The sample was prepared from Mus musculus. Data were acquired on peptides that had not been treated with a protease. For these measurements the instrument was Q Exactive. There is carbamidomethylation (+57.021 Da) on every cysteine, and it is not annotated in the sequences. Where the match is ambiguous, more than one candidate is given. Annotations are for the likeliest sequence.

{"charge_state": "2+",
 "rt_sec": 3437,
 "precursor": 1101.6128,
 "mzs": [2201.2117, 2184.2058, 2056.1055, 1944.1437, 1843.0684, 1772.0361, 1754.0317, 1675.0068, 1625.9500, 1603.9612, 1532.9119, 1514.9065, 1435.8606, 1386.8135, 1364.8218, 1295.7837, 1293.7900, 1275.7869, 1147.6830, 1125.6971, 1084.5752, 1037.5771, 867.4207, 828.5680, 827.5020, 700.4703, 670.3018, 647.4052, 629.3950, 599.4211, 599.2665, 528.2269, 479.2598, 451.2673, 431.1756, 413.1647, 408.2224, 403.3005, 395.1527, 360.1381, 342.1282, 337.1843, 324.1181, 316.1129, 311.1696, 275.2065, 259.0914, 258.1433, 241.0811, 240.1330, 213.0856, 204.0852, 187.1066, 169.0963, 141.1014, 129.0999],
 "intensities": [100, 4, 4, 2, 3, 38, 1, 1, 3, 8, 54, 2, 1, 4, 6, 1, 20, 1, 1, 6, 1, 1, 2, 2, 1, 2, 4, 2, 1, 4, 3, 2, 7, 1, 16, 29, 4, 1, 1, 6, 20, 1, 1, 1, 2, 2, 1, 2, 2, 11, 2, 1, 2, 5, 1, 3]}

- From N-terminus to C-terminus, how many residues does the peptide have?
  It has 22 residues.

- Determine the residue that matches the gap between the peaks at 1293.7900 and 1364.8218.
  A gap of 71.0318 fits alanine (A), residue mass 71.0371.

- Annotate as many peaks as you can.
  275.2065: y2, 403.3005: y3, 599.4211: y5, 700.4703: y6, 828.5680: y7, 1125.6971: y10, 1293.7900: y12, 647.4052: y12(2+), 1364.8218: y13, 1435.8606: y14, 1532.9119: y15, 1603.9612: y16, 1675.0068: y17, 1772.0361: y18, 1843.0684: y19, 1944.1437: y20, 259.0914: b2, 360.1381: b3, 431.1756: b4, 528.2269: b5, 599.2665: b6, 670.3018: b7, 2056.1055: b21, 1275.7869: y12-18, 1514.9065: y15-18, 1754.0317: y18-18, 241.0811: b2-18, 342.1282: b3-18, 413.1647: b4-18, 141.1014: internal AP-28, 169.0963: internal AP, 240.1330: internal APA, 258.1433: internal EK, 311.1696: internal APAA, 337.1843: internal PAAP, 408.2224: internal PAAPA, 479.2598: internal PAAPAA

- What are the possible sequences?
  (ac)-SETAPAAPAAPAPAEKTPVKKK, 0.99

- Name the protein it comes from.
  Histone H1.4 (H1-4, P43274), residues 2 to 23.

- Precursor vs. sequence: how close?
  Using the theoretical m/z of 1101.6101, one obtains an error of +2.5 ppm.

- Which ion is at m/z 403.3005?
  m/z 403.3005 corresponds to y3, i.e. the last 3 residues (KKK), charge 1+.

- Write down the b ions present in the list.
  b2, b3, b4, b5, b6, b7 and b21.